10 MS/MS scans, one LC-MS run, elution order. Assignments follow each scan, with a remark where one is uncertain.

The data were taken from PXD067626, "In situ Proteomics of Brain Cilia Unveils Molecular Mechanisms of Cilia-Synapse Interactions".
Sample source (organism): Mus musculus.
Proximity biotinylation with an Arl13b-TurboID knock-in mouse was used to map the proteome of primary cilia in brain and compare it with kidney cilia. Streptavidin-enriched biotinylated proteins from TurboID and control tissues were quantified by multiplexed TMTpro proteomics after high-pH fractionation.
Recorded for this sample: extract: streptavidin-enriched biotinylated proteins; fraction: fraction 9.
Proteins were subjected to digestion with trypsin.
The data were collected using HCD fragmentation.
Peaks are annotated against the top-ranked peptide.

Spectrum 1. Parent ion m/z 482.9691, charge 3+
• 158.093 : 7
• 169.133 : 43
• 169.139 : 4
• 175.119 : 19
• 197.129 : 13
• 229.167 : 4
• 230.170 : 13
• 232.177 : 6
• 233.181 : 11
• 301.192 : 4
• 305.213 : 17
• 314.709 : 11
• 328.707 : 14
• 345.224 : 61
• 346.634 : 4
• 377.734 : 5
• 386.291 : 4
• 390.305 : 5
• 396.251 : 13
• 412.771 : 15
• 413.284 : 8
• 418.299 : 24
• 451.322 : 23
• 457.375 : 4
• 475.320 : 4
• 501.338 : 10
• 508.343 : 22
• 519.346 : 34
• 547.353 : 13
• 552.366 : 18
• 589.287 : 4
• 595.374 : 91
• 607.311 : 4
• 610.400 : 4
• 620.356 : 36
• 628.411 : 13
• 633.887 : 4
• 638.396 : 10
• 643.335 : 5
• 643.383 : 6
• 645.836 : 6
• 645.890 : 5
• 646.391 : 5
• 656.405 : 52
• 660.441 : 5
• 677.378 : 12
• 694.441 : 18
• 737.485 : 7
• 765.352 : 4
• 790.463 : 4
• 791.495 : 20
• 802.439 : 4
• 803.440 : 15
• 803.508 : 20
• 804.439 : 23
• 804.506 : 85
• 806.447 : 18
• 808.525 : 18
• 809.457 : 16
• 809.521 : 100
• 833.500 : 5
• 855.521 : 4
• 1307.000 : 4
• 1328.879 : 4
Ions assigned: 451.322 y1, 508.343 y2, 595.374 y3, 694.441 y4, 791.495 y5, 396.251 y5 2+, 418.299 b1, 519.346 b2, 656.405 b3, 328.707 b3 2+, 501.338 b2-H2O, 638.396 b3-H2O, 390.305 a1, 628.411 a3, 305.213 intact tag
Rank 1: [+304.2071]-ITHPVSGK[+304.2071], near certain
Residues the ladder does not order: none

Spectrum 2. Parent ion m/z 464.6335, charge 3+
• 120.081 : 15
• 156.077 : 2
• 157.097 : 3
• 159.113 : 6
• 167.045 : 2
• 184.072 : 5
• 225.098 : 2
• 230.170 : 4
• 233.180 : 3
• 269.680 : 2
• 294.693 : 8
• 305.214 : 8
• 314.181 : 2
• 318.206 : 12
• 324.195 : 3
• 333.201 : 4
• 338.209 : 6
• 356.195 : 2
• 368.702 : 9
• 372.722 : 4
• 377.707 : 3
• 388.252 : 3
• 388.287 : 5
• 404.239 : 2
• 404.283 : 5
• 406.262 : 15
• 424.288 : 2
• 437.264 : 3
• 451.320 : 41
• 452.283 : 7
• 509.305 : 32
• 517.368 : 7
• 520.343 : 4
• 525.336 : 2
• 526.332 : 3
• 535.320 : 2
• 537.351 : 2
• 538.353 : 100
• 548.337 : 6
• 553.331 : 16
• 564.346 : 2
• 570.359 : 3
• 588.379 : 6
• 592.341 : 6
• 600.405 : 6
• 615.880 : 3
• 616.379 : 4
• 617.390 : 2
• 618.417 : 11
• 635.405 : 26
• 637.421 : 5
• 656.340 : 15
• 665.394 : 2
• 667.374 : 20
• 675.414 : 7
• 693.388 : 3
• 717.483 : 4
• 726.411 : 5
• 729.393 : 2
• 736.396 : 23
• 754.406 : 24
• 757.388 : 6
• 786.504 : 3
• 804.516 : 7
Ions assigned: 451.320 y1, 588.379 y2, 294.693 y2 2+, 675.414 y3, 338.209 y3 2+, 618.417 b3, 717.483 b4, 804.516 b5, 600.405 b3-H2O, 786.504 b5-H2O, 305.214 intact tag
Rank 1: [+304.2071]-SLLVSHK[+304.2071], long shot

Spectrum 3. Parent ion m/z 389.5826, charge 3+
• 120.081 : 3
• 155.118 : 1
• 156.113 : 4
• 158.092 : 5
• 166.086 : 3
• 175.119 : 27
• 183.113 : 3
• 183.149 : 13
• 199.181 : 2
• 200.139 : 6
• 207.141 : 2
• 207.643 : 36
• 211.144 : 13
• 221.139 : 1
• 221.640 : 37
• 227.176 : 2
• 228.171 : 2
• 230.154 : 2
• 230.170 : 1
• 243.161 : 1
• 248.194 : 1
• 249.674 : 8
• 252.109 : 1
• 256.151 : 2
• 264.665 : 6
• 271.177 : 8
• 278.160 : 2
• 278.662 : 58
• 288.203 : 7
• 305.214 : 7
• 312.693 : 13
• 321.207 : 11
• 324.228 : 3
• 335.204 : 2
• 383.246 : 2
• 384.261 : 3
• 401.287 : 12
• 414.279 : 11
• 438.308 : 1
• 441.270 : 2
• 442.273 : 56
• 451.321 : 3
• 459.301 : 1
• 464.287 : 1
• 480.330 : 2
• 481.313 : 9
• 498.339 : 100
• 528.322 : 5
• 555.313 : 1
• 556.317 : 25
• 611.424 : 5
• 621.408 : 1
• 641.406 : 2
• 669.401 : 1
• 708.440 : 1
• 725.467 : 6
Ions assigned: 175.119 y1, 288.203 y2, 401.287 y3, 498.339 y4, 249.674 y4 2+, 611.424 y5, 725.467 y6, 442.273 b1, 221.640 b1 2+, 556.317 b2, 278.662 b2 2+, 669.401 b3, 335.204 b3 2+, 158.092 y1-NH3, 271.177 y2-NH3, 384.261 y3-NH3, 480.330 y4-H2O, 481.313 y4-NH3, 708.440 y6-NH3, 414.279 a1, 528.322 a2, 641.406 a3, 183.149 LP-CO internal, 199.181 LL-CO internal, 211.144 LP internal, 227.176 LL internal, 324.228 LPL internal, 305.214 intact tag
Rank 1: [+304.2071]-HNLPLLR, likely or [+304.2071]-HLNPLLR, long shot
The order of two neighbouring residues is in doubt.

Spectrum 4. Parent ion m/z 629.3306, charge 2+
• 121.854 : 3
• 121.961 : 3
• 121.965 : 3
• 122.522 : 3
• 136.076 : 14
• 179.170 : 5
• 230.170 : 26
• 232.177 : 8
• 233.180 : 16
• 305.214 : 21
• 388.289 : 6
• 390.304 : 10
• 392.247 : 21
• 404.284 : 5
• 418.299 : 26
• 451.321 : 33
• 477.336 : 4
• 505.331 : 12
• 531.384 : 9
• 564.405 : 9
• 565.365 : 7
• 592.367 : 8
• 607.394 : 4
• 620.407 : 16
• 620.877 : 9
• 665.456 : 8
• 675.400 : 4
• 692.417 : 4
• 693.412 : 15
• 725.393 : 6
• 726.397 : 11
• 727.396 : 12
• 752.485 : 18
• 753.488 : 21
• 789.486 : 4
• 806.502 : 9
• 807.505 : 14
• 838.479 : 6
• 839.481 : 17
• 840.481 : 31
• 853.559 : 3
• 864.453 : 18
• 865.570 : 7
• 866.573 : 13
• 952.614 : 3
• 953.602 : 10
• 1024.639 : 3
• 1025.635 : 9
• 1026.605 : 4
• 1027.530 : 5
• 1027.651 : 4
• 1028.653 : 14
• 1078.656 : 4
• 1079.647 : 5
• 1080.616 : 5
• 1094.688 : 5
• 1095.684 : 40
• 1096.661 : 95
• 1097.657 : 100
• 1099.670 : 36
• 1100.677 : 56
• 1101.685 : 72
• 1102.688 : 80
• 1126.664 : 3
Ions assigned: -
Rank 1: not identified

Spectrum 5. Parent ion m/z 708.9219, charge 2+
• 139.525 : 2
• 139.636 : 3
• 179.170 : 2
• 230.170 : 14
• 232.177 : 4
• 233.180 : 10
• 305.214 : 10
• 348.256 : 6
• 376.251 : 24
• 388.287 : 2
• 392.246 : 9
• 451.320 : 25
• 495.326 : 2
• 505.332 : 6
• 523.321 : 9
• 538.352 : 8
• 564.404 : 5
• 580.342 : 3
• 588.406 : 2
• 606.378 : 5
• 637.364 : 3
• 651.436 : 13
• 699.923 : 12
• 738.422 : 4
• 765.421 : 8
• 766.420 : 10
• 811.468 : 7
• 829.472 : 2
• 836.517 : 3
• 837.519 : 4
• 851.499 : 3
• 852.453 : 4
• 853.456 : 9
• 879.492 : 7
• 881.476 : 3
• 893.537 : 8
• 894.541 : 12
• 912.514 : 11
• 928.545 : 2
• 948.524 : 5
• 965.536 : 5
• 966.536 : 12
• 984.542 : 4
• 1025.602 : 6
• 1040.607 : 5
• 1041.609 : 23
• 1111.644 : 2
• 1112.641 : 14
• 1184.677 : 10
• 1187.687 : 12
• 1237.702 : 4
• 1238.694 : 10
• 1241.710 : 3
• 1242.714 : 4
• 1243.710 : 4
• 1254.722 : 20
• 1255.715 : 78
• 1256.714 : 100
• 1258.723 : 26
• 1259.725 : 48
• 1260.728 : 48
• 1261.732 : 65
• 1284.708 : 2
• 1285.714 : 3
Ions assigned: 451.320 y1, 538.352 y2, 811.468 y4, 912.514 y5, 1025.602 y6, 392.246 b1, 505.332 b2, 606.378 b3, 879.492 b5, 948.524 b6-H2O, 851.499 a5, 699.923 precursor-H2O 2+, 305.214 intact tag
Rank 1: [+304.2071]-SLTLC[+57.0215]SK[+304.2071], long shot or [+304.2071]-SLTC[+57.0215]LSK[+304.2071], long shot
The order of two neighbouring residues is in doubt.

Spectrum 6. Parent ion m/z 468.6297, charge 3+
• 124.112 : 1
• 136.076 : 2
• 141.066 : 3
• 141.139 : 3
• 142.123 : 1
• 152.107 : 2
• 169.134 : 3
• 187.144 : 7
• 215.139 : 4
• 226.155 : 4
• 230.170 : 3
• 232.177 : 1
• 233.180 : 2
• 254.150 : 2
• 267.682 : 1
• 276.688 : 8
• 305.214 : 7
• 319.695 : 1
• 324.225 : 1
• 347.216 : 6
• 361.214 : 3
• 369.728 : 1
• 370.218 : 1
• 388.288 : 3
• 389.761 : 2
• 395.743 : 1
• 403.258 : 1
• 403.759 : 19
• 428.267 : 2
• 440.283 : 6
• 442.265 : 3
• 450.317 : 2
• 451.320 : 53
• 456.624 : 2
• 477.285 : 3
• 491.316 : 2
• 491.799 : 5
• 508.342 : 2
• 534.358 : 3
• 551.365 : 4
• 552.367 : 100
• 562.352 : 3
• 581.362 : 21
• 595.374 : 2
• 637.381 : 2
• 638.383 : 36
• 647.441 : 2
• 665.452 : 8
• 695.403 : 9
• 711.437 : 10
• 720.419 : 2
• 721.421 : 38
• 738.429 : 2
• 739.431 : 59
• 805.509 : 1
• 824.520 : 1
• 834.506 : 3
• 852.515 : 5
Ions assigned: 451.320 y1, 552.367 y2, 276.688 y2 2+, 665.452 y3, 581.362 b2, 739.431 b4, 852.515 b5, 534.358 y2-H2O, 267.682 y2-H2O 2+, 647.441 y3-H2O, 324.225 y3-H2O 2+, 805.509 y5-H2O, 403.258 y5-H2O 2+, 721.421 b4-H2O, 834.506 b5-H2O, 440.283 a1, 711.437 a4, 824.520 a5, 187.144 LT-CO internal, 215.139 LT internal, 136.076 imm(Y), 305.214 intact tag
Rank 1: [+304.2071]-YIASLTK[+304.2071], toss-up

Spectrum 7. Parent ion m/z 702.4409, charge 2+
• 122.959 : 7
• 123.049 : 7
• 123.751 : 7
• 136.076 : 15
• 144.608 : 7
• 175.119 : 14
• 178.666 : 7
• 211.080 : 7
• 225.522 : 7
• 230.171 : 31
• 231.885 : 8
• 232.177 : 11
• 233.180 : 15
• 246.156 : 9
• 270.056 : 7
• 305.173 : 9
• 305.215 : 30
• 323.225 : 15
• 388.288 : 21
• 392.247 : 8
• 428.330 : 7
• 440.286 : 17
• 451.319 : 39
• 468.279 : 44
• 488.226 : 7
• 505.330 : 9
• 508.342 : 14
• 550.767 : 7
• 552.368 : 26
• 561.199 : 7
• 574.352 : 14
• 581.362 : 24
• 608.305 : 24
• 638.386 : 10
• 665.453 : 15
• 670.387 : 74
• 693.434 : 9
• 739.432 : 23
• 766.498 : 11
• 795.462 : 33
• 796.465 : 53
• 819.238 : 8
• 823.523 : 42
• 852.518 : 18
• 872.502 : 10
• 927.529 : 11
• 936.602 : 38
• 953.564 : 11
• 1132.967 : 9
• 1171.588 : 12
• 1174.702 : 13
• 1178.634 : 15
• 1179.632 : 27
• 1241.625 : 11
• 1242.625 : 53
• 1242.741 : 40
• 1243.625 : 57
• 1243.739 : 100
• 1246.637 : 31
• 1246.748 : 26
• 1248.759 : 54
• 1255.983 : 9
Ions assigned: 451.319 y1, 552.368 y2, 665.453 y3, 823.523 y5, 936.602 y6, 468.279 b1, 581.362 b2, 739.432 b4, 852.518 b5, 953.564 b6, 440.286 a1, 693.434 precursor-H2O 2+, 136.076 imm(Y), 305.215 intact tag
Rank 1: [+304.2071]-YIASLTK[+304.2071], toss-up

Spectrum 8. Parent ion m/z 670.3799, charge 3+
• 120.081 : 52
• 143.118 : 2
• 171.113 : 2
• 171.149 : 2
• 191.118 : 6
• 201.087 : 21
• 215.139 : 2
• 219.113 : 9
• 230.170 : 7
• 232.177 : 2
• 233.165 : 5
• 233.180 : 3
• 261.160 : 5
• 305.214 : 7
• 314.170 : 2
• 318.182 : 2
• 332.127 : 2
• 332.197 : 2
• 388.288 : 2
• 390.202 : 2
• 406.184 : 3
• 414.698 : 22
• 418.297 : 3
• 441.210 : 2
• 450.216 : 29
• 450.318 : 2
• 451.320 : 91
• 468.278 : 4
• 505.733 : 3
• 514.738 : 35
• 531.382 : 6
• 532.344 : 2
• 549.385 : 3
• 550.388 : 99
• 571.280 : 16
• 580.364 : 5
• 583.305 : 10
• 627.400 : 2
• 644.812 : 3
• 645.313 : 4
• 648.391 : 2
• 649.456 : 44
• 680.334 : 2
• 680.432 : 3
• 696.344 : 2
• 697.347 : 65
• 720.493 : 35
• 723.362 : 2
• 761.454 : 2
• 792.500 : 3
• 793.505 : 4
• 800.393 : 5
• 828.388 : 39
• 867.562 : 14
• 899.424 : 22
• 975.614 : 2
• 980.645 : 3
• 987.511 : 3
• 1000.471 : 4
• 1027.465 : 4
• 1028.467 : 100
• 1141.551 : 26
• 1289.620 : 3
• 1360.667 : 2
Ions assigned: -
Rank 1: no peptide assigned

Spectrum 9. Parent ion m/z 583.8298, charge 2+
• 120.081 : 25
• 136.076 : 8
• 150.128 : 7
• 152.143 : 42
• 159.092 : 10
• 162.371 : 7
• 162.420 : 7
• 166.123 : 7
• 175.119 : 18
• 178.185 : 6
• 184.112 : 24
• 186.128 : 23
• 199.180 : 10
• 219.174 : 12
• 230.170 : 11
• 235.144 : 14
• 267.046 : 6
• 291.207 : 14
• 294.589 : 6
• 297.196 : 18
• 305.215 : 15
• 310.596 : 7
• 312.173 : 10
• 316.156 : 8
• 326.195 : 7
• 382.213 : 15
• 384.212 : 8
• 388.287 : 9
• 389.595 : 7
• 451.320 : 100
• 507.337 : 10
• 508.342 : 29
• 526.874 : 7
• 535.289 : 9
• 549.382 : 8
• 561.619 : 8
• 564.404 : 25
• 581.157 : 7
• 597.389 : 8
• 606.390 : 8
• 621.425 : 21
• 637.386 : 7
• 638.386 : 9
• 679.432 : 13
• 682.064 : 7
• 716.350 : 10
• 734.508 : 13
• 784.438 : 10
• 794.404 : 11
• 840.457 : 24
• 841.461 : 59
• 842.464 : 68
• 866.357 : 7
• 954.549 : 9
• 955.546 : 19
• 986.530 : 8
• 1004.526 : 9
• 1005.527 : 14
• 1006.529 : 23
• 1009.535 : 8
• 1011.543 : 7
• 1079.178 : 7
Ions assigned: -
Rank 1: unassigned

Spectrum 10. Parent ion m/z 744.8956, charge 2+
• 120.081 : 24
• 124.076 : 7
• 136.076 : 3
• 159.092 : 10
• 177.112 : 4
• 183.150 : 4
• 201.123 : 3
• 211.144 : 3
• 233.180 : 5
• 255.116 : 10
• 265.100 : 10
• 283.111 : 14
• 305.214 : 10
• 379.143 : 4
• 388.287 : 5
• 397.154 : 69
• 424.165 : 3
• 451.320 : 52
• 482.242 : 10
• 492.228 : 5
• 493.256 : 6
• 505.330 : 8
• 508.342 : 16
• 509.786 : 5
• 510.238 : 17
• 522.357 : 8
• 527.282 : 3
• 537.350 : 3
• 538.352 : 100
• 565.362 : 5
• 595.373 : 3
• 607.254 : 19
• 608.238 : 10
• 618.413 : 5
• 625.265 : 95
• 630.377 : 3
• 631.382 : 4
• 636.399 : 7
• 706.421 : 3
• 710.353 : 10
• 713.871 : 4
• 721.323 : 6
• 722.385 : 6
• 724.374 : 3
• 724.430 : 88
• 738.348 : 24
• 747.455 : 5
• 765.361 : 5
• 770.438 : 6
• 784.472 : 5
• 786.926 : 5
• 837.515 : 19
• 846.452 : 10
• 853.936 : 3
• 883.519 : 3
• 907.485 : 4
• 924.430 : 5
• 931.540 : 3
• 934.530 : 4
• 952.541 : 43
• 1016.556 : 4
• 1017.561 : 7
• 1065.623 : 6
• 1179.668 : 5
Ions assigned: -
Rank 1: none found